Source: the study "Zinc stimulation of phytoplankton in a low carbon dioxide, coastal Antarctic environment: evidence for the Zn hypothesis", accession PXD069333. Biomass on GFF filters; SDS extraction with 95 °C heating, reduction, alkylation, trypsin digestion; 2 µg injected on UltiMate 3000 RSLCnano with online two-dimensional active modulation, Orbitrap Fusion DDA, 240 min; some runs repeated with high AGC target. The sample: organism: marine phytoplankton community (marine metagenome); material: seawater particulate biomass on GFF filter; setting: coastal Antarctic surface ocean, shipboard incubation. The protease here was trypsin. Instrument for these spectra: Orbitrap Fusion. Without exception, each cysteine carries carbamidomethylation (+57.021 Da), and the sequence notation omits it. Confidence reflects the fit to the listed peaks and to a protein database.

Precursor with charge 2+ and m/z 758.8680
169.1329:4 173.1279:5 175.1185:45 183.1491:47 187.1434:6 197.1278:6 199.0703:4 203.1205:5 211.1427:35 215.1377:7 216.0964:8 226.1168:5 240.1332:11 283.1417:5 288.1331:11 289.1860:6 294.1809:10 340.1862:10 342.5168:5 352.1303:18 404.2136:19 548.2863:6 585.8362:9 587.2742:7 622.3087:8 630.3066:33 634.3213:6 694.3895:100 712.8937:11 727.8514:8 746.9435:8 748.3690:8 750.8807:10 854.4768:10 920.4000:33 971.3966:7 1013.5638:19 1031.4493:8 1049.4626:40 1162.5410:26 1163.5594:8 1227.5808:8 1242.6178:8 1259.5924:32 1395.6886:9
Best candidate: ASVPLEGDNMVDAAK (99%)
Formula: C63H105N17O24S
Theoretical neutral mass: 1515.7239 Da
Error: -1.6 ppm
Observed mass: 1515.721 Da
Specificity: one end was not made by the enzyme
Identified fragments:
1049.4626 y10
630.3066 y12++
920.4000 y9
1259.5924 y12
1162.5410 y11
404.2136 y4
240.1332 b3-H2O
340.1862 PLE internal
748.3690 y7
1031.4493 y10-H2O
289.1860 y3
634.3213 y6